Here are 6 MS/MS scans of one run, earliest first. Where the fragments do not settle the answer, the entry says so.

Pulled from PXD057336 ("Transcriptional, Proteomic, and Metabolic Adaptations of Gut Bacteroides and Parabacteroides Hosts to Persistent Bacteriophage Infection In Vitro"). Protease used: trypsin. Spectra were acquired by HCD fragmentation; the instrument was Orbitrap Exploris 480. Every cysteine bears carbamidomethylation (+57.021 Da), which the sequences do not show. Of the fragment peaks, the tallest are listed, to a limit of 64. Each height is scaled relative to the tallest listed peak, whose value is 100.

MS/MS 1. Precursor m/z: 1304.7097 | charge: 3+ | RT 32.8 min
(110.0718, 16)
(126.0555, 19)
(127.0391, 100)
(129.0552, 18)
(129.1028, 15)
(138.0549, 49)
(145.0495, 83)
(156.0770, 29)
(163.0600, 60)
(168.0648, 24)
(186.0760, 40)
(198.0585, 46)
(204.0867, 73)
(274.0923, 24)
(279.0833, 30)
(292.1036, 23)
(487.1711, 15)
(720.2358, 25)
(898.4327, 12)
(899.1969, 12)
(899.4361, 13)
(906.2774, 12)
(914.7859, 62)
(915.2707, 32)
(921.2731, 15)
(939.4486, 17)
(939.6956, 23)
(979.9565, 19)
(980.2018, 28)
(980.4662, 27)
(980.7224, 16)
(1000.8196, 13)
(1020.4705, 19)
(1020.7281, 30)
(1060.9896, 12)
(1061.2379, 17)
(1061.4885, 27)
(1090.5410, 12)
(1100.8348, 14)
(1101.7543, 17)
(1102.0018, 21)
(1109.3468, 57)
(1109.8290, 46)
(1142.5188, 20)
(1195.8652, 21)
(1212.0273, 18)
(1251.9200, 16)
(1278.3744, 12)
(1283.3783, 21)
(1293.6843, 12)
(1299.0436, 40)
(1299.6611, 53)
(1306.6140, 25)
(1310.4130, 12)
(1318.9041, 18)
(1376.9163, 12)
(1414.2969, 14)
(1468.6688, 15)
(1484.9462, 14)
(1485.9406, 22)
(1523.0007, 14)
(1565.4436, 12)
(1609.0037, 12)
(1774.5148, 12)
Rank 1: MM[+15.9949]SGGGCSCGCDSCGDGCGDGCGDHDHEGCGCGCNH
Probability: 60%
Other contenders: M[+15.9949]MSGGGCSCGCDSCGDGCGDGCGDHDHEGCGCGCNH, probability 25%
The site of the modification is ambiguous.
Assignments for the leading candidate: 110.0718 is imm H, 156.0770 is y1, 279.0833 is b2, 487.1711 is y4, 720.2358 is y12^2, 906.2774 is y16-17^2, 914.7859 is y16^2, 921.2731 is y8, 1000.8196 is y18^2, 1100.8348 is y20-17^2, 1109.3468 is y20^2, 1212.0273 is y34^3, 1283.3783 is precursor-64^3, 1299.0436 is precursor-17^3, 1318.9041 is y24^2, 1484.9462 is y27^2

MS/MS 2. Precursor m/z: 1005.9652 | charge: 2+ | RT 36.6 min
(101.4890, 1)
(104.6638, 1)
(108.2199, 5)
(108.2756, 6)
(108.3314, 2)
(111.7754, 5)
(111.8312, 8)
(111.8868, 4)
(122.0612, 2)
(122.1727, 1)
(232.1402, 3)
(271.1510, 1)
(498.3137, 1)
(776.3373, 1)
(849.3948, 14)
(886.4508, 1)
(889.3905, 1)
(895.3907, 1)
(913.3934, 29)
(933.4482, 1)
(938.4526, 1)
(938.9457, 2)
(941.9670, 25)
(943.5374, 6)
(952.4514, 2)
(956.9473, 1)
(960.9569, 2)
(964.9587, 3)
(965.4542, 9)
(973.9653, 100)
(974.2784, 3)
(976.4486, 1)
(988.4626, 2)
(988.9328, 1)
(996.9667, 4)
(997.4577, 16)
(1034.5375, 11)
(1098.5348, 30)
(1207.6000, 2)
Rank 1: NRGVVM[+15.9949]NPVDHPM[+15.9949]GGGEGR
Probability: 60%
Other contenders: anything else, probability 40%
Assignments: 232.1402 is y2, 271.1510 is b2, 776.3373 is y8, 849.3948 is y9-64, 895.3907 is y9-18, 913.3934 is y9, 973.9653 is precursor-64^2, 996.9667 is precursor-18^2, 997.4577 is precursor-17^2, 1034.5375 is b10-64, 1098.5348 is b10

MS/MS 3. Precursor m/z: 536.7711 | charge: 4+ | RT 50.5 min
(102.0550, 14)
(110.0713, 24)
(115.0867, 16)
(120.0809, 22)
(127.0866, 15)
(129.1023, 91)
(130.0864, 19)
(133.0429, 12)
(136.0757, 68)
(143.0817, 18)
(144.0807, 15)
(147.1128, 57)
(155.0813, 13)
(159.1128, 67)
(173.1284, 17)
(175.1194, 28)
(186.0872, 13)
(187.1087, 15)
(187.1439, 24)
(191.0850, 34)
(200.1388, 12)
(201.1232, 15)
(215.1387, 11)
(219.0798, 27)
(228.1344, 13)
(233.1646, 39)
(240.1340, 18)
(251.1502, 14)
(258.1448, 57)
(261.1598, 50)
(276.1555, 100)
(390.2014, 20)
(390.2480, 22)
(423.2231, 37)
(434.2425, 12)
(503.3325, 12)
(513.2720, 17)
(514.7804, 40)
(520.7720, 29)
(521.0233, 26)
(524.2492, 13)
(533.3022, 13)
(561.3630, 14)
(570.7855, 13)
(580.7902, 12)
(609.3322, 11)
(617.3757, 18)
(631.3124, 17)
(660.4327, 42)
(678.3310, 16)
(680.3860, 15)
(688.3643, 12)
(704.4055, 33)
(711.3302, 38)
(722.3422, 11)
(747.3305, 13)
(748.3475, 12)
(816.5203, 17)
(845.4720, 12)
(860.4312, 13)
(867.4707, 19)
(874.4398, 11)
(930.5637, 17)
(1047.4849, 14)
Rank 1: M[+15.9949]ATIDKLTNDGTYSNLSKR
Probability: 99%
Precursor mass error: -1.2 ppm
Assignments: 136.0757 is imm Y, 155.0813 is b2-64, 175.1194 is y1, 191.0850 is a2, 219.0798 is b2, 390.2480 is y3, 434.2425 is y7^2, 503.3325 is y4, 513.2720 is y9^2, 520.7720 is precursor-64^4, 521.0233 is precursor-64^4 M+1, 570.7855 is y10^2, 617.3757 is y5, 678.3310 is y12^2, 704.4055 is y6, 867.4707 is y7

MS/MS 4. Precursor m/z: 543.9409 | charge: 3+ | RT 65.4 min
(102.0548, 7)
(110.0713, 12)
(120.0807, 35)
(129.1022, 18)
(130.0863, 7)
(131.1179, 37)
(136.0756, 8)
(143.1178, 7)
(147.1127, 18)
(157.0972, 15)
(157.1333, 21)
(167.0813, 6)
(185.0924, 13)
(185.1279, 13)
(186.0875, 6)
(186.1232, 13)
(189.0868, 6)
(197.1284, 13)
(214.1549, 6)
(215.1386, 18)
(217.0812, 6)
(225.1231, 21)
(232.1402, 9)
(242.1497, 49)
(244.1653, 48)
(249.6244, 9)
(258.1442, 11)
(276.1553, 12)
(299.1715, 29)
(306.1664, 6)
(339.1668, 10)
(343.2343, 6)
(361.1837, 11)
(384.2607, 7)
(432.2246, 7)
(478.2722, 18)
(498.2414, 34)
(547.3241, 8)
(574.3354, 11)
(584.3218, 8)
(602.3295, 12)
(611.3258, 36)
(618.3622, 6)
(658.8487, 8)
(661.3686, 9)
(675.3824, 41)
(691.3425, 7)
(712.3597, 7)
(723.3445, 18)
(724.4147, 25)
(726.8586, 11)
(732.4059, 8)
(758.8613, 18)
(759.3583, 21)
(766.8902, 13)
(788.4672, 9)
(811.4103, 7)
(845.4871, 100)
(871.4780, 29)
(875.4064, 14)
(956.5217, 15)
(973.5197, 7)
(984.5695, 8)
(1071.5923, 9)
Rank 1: IAMDLLHQGM[+15.9949]IDEK
Probability: 65%
Other contenders: IAM[+15.9949]DLLHQGMIDEK, probability 25%
The site of the modification is ambiguous.
Assignments for the leading candidate: 102.0548 is imm E, 110.0713 is imm H, 129.1022 is y1-18, 130.0863 is y1-17, 147.1127 is y1, 157.1333 is a2, 185.1279 is b2, 258.1442 is y2-18, 276.1553 is y2, 691.3425 is y12-64^2, 723.3445 is y12^2, 726.8586 is y13-64^2, 758.8613 is y13^2, 759.3583 is y13^2 M+1
Further peaks fit a co-eluting peptide: IQGIGAGFVPK (2+, m/z 543.82): 242.1497 is b2, 244.1653 is y2, 299.1715 is b3, 343.2343 is y3, 547.3241 is y5, 618.3622 is y6, 675.3824 is y7, 788.4672 is y8, 845.4871 is y9

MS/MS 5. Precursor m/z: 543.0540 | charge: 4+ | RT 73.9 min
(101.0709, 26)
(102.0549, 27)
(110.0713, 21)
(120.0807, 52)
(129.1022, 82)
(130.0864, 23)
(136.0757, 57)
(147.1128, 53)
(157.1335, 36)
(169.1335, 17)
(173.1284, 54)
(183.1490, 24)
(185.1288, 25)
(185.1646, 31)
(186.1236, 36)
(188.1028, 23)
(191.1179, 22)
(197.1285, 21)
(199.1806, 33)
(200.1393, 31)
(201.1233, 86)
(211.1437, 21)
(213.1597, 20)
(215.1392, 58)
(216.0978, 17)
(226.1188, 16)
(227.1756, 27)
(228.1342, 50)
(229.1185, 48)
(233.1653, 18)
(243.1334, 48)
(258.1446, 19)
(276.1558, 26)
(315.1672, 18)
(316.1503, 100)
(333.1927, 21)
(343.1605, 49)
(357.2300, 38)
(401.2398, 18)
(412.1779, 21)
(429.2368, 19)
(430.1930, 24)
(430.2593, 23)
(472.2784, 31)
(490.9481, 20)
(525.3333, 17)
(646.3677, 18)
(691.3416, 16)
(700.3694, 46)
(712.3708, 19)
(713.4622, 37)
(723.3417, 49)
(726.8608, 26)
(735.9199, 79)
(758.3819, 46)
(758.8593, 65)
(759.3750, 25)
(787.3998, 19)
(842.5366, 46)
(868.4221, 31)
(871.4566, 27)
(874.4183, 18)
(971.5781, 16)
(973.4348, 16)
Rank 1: NTQLEIPFKGNVDPVKLEK
Probability: 90%
Precursor mass error: +1.3 ppm
Assignments: 101.0709 is imm Q, 102.0549 is imm E, 120.0807 is imm F, 129.1022 is y1-18, 130.0864 is y1-17, 147.1128 is y1, 188.1028 is a2, 216.0978 is b2, 258.1446 is y2-18, 276.1558 is y2, 357.2300 is y6^2, 490.9481 is y13^3, 713.4622 is y6, 735.9199 is y13^2

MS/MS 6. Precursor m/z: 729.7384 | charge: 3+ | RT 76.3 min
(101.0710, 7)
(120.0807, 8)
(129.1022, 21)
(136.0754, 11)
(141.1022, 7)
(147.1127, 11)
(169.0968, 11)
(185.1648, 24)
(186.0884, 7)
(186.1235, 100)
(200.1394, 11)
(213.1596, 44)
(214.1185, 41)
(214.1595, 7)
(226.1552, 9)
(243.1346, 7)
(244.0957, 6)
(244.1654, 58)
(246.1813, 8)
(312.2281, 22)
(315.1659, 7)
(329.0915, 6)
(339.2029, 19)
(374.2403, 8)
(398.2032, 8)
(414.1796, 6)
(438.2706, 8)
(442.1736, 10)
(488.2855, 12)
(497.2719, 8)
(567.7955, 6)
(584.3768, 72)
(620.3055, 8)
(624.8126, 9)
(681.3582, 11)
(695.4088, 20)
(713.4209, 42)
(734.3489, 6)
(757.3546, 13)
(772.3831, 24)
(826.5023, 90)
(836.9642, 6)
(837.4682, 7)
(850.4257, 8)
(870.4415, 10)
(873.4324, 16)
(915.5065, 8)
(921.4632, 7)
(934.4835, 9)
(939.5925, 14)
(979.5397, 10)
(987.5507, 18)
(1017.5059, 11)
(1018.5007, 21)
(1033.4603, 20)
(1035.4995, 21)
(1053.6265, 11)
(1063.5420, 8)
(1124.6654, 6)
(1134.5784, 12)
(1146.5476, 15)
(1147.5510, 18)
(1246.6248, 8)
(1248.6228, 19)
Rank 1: NVTTVKQYEANIIEPLQVK
Probability: 99%
Precursor mass error: -0.6 ppm
Assignments: 101.0710 is imm Q, 129.1022 is y1-18, 136.0754 is imm Y, 147.1127 is y1, 186.0884 is int. AN, 186.1235 is a2, 214.1185 is b2, 243.1346 is int. IE, 244.1654 is y4^2, 246.1813 is y2, 315.1659 is b3, 339.2029 is int. PLQ, 374.2403 is y3, 398.2032 is b4-18, 438.2706 is int. PLQV, 497.2719 is b5-18, 567.7955 is b10^2, 584.3768 is y5, 624.8126 is b11^2, 681.3582 is b12^2, 695.4088 is y6-18, 713.4209 is y6, 826.5023 is y7, 836.9642 is y14^2, 837.4682 is y14^2 M+1, 939.5925 is y8, 987.5507 is y17^2, 1053.6265 is y9, 1063.5420 is b9, 1124.6654 is y10, 1134.5784 is b10, 1248.6228 is b11